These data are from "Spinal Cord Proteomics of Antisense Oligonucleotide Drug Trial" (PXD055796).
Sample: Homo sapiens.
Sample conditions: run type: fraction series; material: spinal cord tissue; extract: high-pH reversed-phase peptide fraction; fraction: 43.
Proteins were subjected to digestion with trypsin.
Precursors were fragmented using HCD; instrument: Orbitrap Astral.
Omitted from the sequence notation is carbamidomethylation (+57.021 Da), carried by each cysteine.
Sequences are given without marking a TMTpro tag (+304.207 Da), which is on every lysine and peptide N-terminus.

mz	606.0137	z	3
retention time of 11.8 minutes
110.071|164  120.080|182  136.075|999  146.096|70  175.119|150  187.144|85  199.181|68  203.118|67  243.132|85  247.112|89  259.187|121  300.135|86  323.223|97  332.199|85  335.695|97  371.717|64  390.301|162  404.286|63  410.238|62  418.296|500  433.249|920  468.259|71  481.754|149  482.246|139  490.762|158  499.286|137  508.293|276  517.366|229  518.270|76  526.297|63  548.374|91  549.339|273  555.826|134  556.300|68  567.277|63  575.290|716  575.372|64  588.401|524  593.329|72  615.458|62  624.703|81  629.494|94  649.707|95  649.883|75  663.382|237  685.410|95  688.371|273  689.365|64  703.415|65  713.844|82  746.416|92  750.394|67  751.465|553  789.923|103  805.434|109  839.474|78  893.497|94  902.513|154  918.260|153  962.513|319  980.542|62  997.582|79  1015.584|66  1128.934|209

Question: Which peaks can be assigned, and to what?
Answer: 175.12 y1 +R; 518.27 y5; 575.29 y6 +G; 688.37 y7 +I; 902.51 y9 +TL; 418.30 b1 +L; 517.37 b2 +V; 588.40 b3 +A; 751.47 b4 +Y; 1015.58 b6 +YT; 997.58 b6-H2O; 390.30 a1; 136.08 imm. Y

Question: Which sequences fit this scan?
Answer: LVAYYTLIGASGQR (prob. 0.99)